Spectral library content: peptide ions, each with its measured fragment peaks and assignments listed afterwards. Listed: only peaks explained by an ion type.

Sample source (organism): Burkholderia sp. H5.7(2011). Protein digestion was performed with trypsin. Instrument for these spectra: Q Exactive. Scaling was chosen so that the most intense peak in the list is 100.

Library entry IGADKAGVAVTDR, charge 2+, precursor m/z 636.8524
(171.11,23.6) b2
(175.12,47.2) y1
(242.15,12.9) b3
(244.09,4.9) int(GAD)
(244.13,23.0) int(DK)
(257.16,6.8) int(KAG)
(315.17,7.1) int(ADK)
(357.18,30.5) b4
(372.19,7.0) int(GADK)
(391.20,12.1) y3
(458.77,18.5) y9(2+)
(485.27,14.5) b5
(490.26,7.4) y4
(516.28,12.4) y10(2+)
(538.30,11.9) b6-18
(551.80,10.9) y11(2+)
(556.31,20.7) b6
(561.30,41.4) y5
(580.31,36.9) y12(2+)
(627.85,11.6) precursor-18(2+)
(660.37,11.4) y6
(712.40,7.6) b8
(717.39,90.6) y7
(788.43,100.0) y8
(1031.56,10.4) y10
Confidence in the match: high

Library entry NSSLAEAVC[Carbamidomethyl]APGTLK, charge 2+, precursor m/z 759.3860
(129.10,18.3) y1-18
(147.11,5.4) y1
(173.13,4.2) int(SL-28)
(174.09,12.3) a2
(184.07,4.0) b2-18
(201.09,3.8) int(AE)
(201.12,5.0) int(SL)
(202.08,51.1) b2
(260.20,3.5) y2
(261.12,3.0) a3
(271.10,48.1) b3-18
(289.11,15.8) b3
(361.24,3.7) y3
(384.19,27.3) b4-18
(402.20,3.1) b4
(473.24,5.4) b5
(497.31,11.4) y5-18
(515.32,100.0) y5
(586.36,27.1) y6
(602.27,4.8) b6
(673.31,4.4) b7
(746.38,45.0) y7
(750.37,4.6) precursor-18(2+)
(845.46,35.2) y8
(916.49,43.3) y9
(1045.53,35.4) y10
(1116.57,61.1) y11
(1229.64,12.4) y12
(1316.68,5.0) y13
Confidence in the match: high

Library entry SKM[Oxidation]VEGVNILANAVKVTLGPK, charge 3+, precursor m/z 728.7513
(186.09,16.2) int(AN)
(187.07,15.0) int(EG)
(199.18,26.6) int(IL-28)
(216.13,95.0) b2
(227.17,21.7) int(IL)
(229.12,14.2) int(VE)
(244.16,21.4) y2
(299.17,23.3) b3-64
(301.19,22.1) y3
(363.17,17.1) b3
(487.75,14.7) b9(2+)
(515.31,15.2) y5
(614.38,45.2) y6
(742.48,27.5) y7
(797.48,51.0) y16(2+)
(841.55,28.0) y8
(861.41,62.5) b8
(862.00,63.6) y17(2+)
(911.53,64.2) y18(2+)
(912.56,49.3) y9
(974.49,61.0) b9
(1026.62,98.7) y10
(1097.68,100.0) y11
(1210.74,56.1) y12
Confidence in the match: high

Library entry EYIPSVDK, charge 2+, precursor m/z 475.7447
(70.07,12.7) immonium P
(72.08,6.2) immonium V
(84.04,1.7) immonium E-18
(84.08,6.9) immonium K-17
(86.10,100.0) immonium L/I
(102.06,4.2) a1
(129.10,6.2) y1-18
(130.09,1.5) y1-17
(136.08,13.0) immonium Y
(147.11,6.9) y1
(167.08,2.9) int(PS-18)
(185.09,5.5) int(PS)
(262.14,13.7) y2
(265.12,30.1) a2
(266.15,4.6) int(PSV-18)
(273.15,11.5) y5(2+)
(275.10,6.0) b2-18
(284.16,3.6) int(PSV)
(293.11,12.5) b2
(361.21,8.0) y3
(399.19,13.3) int(PSVD)
(448.24,12.3) y4
(527.28,5.3) y5-18
(545.29,61.6) y5
(658.37,7.7) y6
Confidence in the match: high